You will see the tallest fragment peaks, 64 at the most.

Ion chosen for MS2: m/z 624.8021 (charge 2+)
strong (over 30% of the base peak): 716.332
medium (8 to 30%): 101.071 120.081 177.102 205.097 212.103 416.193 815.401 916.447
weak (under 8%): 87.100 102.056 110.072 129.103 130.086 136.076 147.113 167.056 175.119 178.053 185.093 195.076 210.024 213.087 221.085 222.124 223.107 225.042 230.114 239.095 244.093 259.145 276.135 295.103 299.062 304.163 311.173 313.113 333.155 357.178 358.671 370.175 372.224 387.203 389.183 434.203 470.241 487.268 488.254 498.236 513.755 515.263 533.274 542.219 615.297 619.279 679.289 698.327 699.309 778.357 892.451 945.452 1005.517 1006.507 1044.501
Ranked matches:
1) GFQTVPSNNER, probability 99%
Error: +0.1 ppm
Share of listed intensity explained: 74%
Residues whose order the peaks leave open: G1-F2, S7-N9
Assigned peaks:
| m/z | ion |
|---|---|
| 716.332 | y6 |
| 416.193 | b4-H2O |
| 916.447 | y8 |
| 101.071 | immonium Q |
| 212.103 | int. QT-H2O |
| 177.102 | a2 |
| 815.401 | y7 |
| 205.097 | b2 |
| 120.081 | immonium F |
| 515.263 | b5-H2O |
| 333.155 | b3 |
| 434.203 | b4 |
| 175.119 | y1 |
| 699.309 | y6-NH3 |
| 358.671 | y6^2 |
| 230.114 | int. QT |
| 619.279 | y5 |
| 244.093 | int. NE |
| 304.163 | y2 |
| 513.755 | y9-H2O^2 |
| 185.093 | int. PS |
| 276.135 | int. FQ |
| 1044.501 | y9 |
| 533.274 | b5 |
| 698.327 | y6-H2O |
| 102.056 | immonium E |
| 542.219 | int. PSNNE |

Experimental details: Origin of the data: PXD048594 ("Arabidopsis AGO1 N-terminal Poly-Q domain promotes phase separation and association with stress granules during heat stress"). The analysed material came from Arabidopsis thaliana. Sample details: material: seedlings, GFP immunoprecipitate. Proteins were proteolysed with trypsin. Tandem mass spectra were obtained on Q Exactive Plus.